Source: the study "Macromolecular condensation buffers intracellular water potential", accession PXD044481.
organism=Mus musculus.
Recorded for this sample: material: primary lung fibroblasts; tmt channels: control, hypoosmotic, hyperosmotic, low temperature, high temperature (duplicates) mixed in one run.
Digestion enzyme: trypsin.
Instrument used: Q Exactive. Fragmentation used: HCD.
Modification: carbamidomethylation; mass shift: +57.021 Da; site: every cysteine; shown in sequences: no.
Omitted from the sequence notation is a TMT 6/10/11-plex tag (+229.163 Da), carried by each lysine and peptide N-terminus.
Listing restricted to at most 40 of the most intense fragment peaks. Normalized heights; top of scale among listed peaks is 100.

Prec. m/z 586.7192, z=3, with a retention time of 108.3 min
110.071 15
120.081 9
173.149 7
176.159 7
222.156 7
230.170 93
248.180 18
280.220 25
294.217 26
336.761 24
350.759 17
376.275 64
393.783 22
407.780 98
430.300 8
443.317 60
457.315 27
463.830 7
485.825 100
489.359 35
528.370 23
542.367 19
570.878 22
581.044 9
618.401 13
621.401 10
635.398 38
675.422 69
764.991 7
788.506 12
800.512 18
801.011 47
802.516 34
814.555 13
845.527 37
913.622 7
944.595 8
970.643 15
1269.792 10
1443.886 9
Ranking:
1) KINVGIGEIK - 99%
PTMs: only the fixed ones
Precursor error: -1.5 ppm
Explained intensity: 67%
Cleavages seen: 9 of 9
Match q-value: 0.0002
Protein match: Protein wntless homolog (Wls, Q6DID7)
Residues: 208-217
Measured neutral mass: 1757.136 Da
Peak labels: 230.170 is tag ion; 294.217 is b1++; 350.759 is b2++; 376.275 is y1+; 407.780 is b3++; 457.315 is b4++; 485.825 is b5++; 489.359 is y2+; 542.367 is b6++; 570.878 is b7++; 581.044 is prec-NH3+++; 618.401 is y3+; 635.398 is b8++; 675.422 is y4+; 788.506 is y5+; 814.555 is b3+; 845.527 is y6+; 913.622 is b4+; 944.595 is y7+; 970.643 is b5+; 1269.792 is b8+